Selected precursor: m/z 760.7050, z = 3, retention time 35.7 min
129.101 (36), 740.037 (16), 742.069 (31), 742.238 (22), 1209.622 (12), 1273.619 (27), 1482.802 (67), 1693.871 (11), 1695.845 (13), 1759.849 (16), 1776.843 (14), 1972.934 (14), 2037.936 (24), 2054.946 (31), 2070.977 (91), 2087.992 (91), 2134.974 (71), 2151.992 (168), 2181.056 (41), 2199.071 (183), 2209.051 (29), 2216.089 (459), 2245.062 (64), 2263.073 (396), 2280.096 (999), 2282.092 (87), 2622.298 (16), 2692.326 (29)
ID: KPYDFIQDRNRRYYAGM(ox)A (confidence 60%)
Labelled peaks:
1209.62,y_10-CH4SO
1273.62,y_10
1759.85,y_14-NH3
1776.84,y_14
2037.94,y_16-NH3
2054.95,y_16
2087.99,y_17-CH4SO
2134.97,y_17-NH3
2151.99,y_17
2280.10,p

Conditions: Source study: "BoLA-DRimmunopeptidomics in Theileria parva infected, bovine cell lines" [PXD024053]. The specimen is from Bos taurus. No enzymatic digestion preceded the measurement of these peptides.